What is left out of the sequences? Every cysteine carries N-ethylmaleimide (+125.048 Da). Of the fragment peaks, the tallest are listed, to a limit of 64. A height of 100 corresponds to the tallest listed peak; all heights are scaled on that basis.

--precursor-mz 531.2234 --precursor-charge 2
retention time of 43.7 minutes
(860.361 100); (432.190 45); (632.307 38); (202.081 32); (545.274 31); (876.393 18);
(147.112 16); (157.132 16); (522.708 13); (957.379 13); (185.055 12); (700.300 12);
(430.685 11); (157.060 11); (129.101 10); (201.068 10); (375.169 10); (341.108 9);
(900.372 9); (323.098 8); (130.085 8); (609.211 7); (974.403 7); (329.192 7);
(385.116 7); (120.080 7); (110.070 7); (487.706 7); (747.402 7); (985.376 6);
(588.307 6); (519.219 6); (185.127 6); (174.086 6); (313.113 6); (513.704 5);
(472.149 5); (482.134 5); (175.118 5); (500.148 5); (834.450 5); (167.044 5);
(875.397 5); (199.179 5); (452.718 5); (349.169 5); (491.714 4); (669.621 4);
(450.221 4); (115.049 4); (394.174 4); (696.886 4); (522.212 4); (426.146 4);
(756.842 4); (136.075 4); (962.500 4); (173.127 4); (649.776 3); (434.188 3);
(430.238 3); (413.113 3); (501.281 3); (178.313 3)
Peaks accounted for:
860.361 → y6
432.190 → y3
632.307 → y5
202.081 → b2
545.274 → y4
147.112 → y1
522.708 → prec-17^2+
957.379 → y7-17
185.055 → b2-17
430.685 → y6^2+
129.101 → y1-18
375.169 → y2
130.085 → y1-17
974.403 → y7
487.706 → y7^2+
174.086 → a2
500.148 → b4-17
522.212 → prec-18^2+
413.113 → b3-17
Possible identities:
1. SNCSLGCK	0.99
Cleavages seen: 7 of 7; Order taken from the database: none

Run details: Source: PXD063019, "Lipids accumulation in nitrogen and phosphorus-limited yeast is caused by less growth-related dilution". Organisms in this study: Yarrowia lipolytica and Rhodotorula toruloides. The sample: strain: IFO0880; material: cells; method: label-free data-dependent acquisition, Orbitrap Fusion Lumos. Proteolytic enzyme: trypsin. The fragments were produced by HCD.